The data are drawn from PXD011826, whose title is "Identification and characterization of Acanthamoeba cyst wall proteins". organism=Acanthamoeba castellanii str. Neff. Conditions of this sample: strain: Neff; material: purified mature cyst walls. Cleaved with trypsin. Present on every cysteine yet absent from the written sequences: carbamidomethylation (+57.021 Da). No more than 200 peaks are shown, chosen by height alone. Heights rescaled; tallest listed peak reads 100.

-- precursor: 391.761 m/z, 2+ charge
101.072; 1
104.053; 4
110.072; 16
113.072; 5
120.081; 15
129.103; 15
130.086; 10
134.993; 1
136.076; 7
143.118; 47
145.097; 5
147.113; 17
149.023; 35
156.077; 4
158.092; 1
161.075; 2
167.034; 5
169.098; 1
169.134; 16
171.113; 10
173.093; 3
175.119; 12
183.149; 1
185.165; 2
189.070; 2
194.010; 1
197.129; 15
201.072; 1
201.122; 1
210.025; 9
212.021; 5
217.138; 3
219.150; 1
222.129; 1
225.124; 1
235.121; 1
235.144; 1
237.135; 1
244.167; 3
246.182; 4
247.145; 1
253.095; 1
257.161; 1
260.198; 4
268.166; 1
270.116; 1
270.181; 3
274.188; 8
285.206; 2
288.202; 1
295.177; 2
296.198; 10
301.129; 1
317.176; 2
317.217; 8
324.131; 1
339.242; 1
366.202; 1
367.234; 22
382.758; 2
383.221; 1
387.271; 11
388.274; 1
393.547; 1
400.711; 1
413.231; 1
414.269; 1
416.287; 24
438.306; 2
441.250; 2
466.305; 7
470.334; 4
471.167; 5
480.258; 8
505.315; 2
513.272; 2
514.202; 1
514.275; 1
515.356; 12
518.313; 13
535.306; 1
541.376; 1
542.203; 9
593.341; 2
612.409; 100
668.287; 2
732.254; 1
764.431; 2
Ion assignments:
| m/z | ion |
|---|---|
| 612.409 | y6 |
| 143.118 | a2 |
| 416.287 | y4 |
| 367.234 | b4 |
| 147.113 | y1 |
| 169.134 | internal PV-CO |
| 197.129 | internal PV |
| 129.103 | y1-H2O |
| 515.356 | y5 |
| 171.113 | b2 |
| 130.086 | y1-NH3 |
| 296.198 | internal PVV |
| 317.217 | y3 |
| 466.305 | b5 |
| 246.182 | y2 |
| 270.181 | internal VVA |
| 382.758 | precursor-H2O 2+ |
| 438.306 | a5 |
| 339.242 | a4 |
| 268.166 | b3 |
ID: GLPVVAVK
Confidence: 0.99
Theoretical neutral mass: 781.5062 Da | Intensity explained: 56% | Protein's organism: Acanthamoeba castellanii | Precursor neutral mass: 781.507 Da | Stretches of unproven order: G1-L2